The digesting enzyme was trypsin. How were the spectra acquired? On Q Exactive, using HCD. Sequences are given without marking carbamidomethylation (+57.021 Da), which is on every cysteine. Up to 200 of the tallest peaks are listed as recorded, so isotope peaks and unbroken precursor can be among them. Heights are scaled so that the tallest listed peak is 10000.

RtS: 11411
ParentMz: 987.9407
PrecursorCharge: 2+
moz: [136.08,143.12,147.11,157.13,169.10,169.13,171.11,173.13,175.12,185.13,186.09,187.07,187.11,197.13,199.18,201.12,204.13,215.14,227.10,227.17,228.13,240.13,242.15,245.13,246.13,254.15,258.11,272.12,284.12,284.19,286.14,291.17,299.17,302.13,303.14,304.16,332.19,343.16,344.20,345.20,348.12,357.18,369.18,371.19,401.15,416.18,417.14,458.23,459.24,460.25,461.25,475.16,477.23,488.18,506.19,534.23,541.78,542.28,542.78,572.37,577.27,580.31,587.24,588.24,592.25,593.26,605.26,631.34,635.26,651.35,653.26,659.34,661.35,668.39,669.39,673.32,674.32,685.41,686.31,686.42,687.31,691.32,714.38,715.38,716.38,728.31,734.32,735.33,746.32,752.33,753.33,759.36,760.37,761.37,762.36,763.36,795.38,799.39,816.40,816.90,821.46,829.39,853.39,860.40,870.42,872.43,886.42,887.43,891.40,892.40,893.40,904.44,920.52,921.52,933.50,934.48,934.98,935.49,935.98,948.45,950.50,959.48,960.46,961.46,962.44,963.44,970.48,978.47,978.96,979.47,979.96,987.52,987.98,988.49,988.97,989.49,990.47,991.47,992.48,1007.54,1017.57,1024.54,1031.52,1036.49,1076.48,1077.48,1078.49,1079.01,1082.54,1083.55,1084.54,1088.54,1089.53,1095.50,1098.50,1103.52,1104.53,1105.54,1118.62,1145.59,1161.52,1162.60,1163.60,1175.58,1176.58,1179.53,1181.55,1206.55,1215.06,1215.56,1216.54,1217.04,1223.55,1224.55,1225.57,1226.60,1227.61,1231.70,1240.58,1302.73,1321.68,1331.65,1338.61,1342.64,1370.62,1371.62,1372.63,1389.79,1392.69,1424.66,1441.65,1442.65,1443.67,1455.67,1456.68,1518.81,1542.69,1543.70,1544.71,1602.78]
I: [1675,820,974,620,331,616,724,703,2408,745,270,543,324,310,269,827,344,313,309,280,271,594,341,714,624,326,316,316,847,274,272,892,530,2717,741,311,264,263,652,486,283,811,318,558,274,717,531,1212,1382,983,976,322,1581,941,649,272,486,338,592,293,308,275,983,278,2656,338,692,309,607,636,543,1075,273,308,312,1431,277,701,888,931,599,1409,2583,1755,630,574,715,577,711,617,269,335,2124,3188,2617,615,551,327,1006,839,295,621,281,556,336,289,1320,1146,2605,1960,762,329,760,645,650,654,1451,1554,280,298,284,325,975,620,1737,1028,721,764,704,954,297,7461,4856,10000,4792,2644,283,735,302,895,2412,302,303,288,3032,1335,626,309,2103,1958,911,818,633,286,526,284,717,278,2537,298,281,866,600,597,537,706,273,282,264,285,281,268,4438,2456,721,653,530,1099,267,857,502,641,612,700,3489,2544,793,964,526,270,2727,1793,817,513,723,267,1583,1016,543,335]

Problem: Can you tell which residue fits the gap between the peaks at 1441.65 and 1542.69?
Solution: Measured gap 101.04 versus residue mass 101.05: a match to threonine (T).

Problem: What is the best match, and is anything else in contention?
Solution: VSDMTAFFNAEAVDGESGK (prob. 99%)

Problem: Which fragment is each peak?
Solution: y_1 147.11, y_2 204.13, y_3 291.17, y_5 477.23, y_6 592.25, y_7 691.32, y_8 762.36, y_9 891.40, y_10 962.44, y_11 1076.48, y_12 1223.55, y_13 1370.62, y_14 1441.65, y_15 1542.69, b_2 187.11, b_3 302.13, b_6 605.26, b_7 752.33, b_2-H2O 169.10, b_3-H2O 284.12, b_6-H2O 587.24, b_7-H2O 734.32, internal AEA 272.12, internal AVD 286.14, internal AVDG 343.16, internal DMT 348.12, internal AEAV 371.19, b_3 isotope 303.14, b_6-H2O isotope 588.24, y_6 isotope 593.26, b_7-H2O isotope 735.33, y_8 isotope 763.36, y_10 isotope 963.44, y_11 isotope 1077.48, y_11 2nd isotope 1078.49, y_12 isotope 1224.55, y_13 isotope 1371.62, y_14 isotope 1442.65, y_15 isotope 1543.70, y_15 2nd isotope 1544.71

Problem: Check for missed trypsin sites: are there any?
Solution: The peptide contains none.

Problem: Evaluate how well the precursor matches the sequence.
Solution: From the calculated m/z, 987.9411, an error of -0.4 ppm follows.

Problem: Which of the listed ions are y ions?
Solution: y1, y2, y3, y5, y6, y7, y8, y9, y10, y11, y12, y13, y14 and y15.